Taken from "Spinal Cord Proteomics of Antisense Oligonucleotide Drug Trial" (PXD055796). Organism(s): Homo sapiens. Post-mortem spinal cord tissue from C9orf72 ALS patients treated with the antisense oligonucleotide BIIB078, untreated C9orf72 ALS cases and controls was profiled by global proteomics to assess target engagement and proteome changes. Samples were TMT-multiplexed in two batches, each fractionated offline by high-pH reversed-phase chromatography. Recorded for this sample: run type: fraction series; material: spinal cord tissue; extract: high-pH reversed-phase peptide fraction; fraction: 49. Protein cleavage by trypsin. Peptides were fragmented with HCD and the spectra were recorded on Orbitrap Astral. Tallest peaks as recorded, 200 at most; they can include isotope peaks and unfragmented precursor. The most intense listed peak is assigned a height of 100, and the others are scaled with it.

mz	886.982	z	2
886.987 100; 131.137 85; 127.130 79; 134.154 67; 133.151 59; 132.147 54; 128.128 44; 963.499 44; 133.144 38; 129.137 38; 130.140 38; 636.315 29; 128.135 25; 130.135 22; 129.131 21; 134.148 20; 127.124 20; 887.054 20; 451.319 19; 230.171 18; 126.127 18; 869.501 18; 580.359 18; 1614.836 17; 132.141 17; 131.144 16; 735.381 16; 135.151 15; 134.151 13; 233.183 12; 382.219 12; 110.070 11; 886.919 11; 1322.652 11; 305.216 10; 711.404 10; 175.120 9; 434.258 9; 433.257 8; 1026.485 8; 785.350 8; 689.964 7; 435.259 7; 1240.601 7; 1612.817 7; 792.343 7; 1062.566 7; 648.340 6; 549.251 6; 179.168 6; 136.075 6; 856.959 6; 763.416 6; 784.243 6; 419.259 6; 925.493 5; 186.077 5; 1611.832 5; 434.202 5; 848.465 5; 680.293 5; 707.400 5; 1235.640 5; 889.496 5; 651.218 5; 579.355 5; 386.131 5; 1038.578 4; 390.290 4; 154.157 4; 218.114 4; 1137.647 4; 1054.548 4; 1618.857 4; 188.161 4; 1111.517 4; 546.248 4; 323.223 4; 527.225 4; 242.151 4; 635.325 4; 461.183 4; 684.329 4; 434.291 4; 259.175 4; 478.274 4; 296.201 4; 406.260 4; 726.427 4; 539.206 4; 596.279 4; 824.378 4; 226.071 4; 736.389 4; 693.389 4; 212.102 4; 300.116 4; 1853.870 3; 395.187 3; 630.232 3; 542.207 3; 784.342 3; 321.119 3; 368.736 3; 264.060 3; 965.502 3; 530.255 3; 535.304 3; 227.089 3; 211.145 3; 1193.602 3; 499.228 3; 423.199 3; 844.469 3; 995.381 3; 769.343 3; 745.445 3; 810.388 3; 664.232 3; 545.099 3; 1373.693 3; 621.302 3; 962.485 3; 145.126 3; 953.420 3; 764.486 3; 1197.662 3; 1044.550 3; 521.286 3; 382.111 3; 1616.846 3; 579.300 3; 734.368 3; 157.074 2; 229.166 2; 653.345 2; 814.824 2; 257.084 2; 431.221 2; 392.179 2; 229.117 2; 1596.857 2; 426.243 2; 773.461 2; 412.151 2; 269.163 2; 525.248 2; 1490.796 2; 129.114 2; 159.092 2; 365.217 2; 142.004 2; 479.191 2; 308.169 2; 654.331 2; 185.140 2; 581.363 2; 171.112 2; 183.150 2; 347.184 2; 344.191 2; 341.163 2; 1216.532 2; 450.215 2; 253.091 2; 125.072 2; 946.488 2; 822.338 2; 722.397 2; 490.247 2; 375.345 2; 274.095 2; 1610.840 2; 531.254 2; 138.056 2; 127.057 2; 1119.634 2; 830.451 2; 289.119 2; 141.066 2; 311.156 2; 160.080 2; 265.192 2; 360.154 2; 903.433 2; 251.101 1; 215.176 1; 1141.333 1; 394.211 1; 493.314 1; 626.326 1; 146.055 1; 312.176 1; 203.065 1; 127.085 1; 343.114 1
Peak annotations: tag reporter at 126.127, tag reporter at 127.124, tag reporter at 127.130, tag reporter at 128.128, tag reporter at 128.135, tag reporter at 129.131, tag reporter at 129.137, tag reporter at 130.135, tag reporter at 130.140, tag reporter at 131.137, tag reporter at 131.144, tag reporter at 132.141, tag reporter at 132.147, tag reporter at 133.144, tag reporter at 133.151, tag reporter at 134.148, tag reporter at 134.151, tag reporter at 134.154, tag reporter at 135.151, tag ion at 305.216, a1 at 406.260, b1 at 434.258, y1-NH3 at 434.291, y1 at 451.319, b2 at 521.286, y2 at 580.359, y2 M+1 at 581.363, b3 at 636.315, y3-H2O at 693.389, y3 at 711.404, b4 at 735.381, b4 M+1 at 736.389, b5-H2O at 830.451, b5 at 848.465, precursor++ at 886.987, y5 at 925.493, b6 at 963.499, y6 at 1038.578, b7-H2O at 1044.550, b7 at 1062.566, y7-H2O at 1119.634, y7 at 1137.647, b8 at 1193.602, y8-NH3 at 1235.640, b9 at 1322.652
Best candidate: [TMTpro]-ESDVIDVMEK[TMTpro]
Chance of being right: 0.99
Mods: a TMTpro tag on the N-terminus and a TMTpro tag on K10; Matched intensity: 63%; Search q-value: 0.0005; Species: Homo sapiens; Neutral mass: 1771.949 Da